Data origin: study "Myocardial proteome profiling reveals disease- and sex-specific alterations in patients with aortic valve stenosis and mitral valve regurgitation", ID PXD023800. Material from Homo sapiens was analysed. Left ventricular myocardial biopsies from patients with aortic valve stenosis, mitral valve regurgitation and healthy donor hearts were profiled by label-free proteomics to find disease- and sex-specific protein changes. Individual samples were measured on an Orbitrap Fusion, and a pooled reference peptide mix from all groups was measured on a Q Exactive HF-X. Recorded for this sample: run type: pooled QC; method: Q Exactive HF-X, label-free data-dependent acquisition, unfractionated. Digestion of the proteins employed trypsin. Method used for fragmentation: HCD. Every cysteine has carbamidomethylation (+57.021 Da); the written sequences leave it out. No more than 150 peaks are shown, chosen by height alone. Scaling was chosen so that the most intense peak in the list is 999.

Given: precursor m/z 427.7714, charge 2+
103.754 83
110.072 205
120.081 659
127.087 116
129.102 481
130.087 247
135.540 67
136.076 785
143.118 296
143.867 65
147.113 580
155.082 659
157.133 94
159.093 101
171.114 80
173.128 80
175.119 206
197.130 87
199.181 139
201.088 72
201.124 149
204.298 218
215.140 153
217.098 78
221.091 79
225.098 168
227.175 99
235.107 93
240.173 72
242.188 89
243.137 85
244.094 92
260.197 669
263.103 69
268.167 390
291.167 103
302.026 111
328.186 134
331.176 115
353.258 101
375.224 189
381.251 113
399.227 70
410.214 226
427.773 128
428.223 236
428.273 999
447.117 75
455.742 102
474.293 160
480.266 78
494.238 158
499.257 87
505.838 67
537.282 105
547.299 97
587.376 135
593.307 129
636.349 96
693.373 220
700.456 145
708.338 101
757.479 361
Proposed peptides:
#1 PGIIVDLK (firm, 99%)
PTMs: none
Monoisotopic mass: 853.5273 Da
Precursor error: +1.1 ppm
Explained intensity: 39%
Bond coverage: 7 of 7
Matched peaks:
127.087	a2
129.102	y1-H2O
130.087	y1-NH3
147.113	y1
155.082	b2
240.173	a3
242.188	y2-H2O
260.197	y2
268.167	b3
328.186	int IVD
353.258	a4
375.224	y3
381.251	b4
427.773	prec++
474.293	y4
587.376	y5
700.456	y6
757.479	y7